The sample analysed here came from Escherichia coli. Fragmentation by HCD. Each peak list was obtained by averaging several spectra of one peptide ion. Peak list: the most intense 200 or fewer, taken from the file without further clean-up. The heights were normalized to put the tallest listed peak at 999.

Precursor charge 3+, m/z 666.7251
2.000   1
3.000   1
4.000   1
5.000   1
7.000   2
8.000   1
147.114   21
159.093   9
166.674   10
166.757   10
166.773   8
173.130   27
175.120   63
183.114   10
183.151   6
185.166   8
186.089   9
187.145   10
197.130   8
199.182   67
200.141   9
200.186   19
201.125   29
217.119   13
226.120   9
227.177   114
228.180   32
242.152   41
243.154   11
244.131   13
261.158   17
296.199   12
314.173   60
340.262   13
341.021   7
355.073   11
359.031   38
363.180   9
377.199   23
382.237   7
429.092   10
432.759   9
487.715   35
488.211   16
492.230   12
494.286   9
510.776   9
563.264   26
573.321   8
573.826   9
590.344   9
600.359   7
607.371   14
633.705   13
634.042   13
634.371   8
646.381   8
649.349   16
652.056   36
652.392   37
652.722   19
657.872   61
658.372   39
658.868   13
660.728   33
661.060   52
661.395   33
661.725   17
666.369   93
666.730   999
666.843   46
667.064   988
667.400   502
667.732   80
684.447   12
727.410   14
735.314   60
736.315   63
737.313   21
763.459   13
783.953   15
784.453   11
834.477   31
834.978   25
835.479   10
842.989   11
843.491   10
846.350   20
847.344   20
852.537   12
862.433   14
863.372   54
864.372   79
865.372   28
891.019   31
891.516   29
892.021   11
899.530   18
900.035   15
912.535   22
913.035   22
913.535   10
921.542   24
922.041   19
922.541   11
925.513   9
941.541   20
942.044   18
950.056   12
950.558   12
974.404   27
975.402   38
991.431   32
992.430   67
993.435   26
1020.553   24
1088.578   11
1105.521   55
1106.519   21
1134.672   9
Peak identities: 173.130 a2, 175.120 y1, 183.114 b2-H2O, 201.125 b2, 296.199 b3-H2O, 382.237 y6 2+, 432.759 y7 2+, 494.286 y3, 573.826 y10 2+, 590.344 y4-NH3, 607.371 y4, 633.705 y17 3+, 634.042 y17 3+ 13C, 634.371 y17 3+ 13C2, 657.872 y12 2+, 658.372 y12 2+ 13C, 658.868 y12 2+ 13C2, 660.728 prec-H2O 3+, 661.060 prec-NH3 3+, 661.395 prec-NH3 3+ 13C, 661.725 prec-NH3 3+ 13C2, 666.730 prec 3+, 667.064 prec 3+ 13C, 667.400 prec 3+ 13C2, 667.732 prec 3+ 13C3, 684.447 b6, 727.410 y13-NH3 2+, 763.459 y6, 783.953 y14-NH3 2+, 784.453 y14-NH3 2+ 13C, 834.477 b16 2+, 834.978 b16 2+ 13C, 835.479 b16 2+ 13C2, 842.989 y15 2+, 843.491 y15 2+ 13C, 852.537 b8, 891.019 y16-NH3 2+, 891.516 y16-NH3 2+ 13C, 892.021 y16-NH3 2+ 13C2, 899.530 y16 2+, 900.035 y16 2+ 13C, 912.535 b17 2+, 913.035 b17 2+ 13C, 913.535 b17 2+ 13C2, 941.541 y17-NH3 2+, 942.044 y17-NH3 2+ 13C, 950.056 y17 2+, 950.558 y17 2+ 13C, 1134.672 b11
Proposed sequence: VTLTLRPAPANTGVIYRR (confident, 99%)
Elemental formula: C89H152N28O24 | Intensity explained: 67% | From protein: UDP-3-O-acyl-N-acetylglucosamine deacetylase (lpxC, P0A725) | Position in protein: 24-41